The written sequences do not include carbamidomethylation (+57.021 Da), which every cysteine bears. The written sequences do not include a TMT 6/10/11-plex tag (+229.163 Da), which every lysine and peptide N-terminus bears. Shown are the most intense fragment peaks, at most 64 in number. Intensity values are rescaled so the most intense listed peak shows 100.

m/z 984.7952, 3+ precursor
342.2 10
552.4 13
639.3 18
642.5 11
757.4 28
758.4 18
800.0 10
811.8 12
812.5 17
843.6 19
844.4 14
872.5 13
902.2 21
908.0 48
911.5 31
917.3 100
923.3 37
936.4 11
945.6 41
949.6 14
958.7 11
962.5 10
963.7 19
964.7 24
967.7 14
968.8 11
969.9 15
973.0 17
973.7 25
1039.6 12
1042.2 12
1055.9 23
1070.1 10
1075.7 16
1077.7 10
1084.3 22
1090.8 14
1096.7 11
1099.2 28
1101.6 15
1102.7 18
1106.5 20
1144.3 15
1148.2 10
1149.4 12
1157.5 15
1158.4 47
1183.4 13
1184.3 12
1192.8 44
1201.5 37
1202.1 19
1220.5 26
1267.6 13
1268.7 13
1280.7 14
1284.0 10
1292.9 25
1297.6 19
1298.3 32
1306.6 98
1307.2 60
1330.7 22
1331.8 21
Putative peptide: LWLDNTENDLNQGDDHGFSPLHW - 99%
Modified residues: only the fixed ones
Theoretical neutral mass: 2951.3677 Da
Bond coverage: 10 of 22
Protein match: Scaffold protein ILK (Ilk, Q99J82)
Annotated peaks: [(342.2, "y2"), (552.4, "y4"), (639.3, "y5"), (642.5, "b3"), (757.4, "b4"), (811.8, "y14 2+"), (843.6, "y7 or b12 2+"), (962.5, "y8-H2O"), (1055.9, "b16 2+"), (1084.3, "b17 2+"), (1101.6, "b7"), (1157.5, "b18 2+"), (1201.5, "b19 2+"), (1267.6, "y11"), (1268.7, "y11 M+1"), (1306.6, "b21 2+"), (1330.7, "b9"), (1331.8, "b9 M+1")]

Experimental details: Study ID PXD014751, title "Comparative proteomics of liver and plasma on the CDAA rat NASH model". Derived from Rattus norvegicus. The sample: strain: Han Wistar (RjHan:WI); time: 12 weeks on diet; diet: CDAA and CSAA animals mixed in one TMT plex. Protein digestion was performed with trypsin. Measured on Orbitrap Fusion Lumos (CID). The fragment scans are low resolution (about ±0.5 m/z).